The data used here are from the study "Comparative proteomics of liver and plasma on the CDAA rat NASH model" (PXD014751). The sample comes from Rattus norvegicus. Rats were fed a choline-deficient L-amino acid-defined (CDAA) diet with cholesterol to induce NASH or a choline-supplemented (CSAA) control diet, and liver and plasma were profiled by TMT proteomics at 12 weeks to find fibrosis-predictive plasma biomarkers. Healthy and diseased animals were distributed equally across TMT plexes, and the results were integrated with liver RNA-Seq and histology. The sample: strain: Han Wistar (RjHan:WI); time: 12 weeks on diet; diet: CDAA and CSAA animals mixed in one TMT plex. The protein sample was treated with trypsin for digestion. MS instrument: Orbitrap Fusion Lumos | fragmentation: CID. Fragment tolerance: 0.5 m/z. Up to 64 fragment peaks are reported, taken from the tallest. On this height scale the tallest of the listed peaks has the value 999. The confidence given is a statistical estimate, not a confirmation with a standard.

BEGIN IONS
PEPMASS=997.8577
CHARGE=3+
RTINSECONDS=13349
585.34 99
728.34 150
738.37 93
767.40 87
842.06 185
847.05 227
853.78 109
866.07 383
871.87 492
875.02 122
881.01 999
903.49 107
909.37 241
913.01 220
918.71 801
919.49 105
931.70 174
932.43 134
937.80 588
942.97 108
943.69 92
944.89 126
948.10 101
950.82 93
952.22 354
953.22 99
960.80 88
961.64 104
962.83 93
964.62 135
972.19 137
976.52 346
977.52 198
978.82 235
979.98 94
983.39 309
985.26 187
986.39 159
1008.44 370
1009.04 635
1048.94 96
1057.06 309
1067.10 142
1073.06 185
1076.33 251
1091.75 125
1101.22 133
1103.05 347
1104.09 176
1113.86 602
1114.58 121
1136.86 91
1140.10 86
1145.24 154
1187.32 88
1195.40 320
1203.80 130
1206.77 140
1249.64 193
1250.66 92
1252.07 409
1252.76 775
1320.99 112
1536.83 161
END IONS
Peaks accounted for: y8 976.52, y12++ 728.34, y15++ +TAD 871.87, b3 +(tmt)-ELL 585.34, b9 1249.64, b12 +TAD 1536.83, b13++ +R 847.05, b15++ +PL 952.22, b16++ +L 1009.04, b17++ +P 1057.06, b18++ +I 1113.86, b19++ +Y 1195.40, b20++ +N 1252.07, b21++ +H 1320.99, b21+++ 881.01, b22+++ +L 918.71, b23+++ +G 937.80, b5-H2O 767.40, y8 isotope 977.52, b9 isotope 1250.66
Peptide matches: {"(tmt)-ELLVTYGEDTADRPLLPIYNHLGY": 0.99}
Modifications: a TMT 6/10/11-plex tag on the N-terminus
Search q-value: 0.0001
From protein: Cytochrome P450 2D26 (Cyp2d26, P10634)
Taxon: Rattus norvegicus
Termini: one end was not made by the enzyme
Order not fixed by the main ion series: E1-L3, V4-D9, T10-D12, P14-L15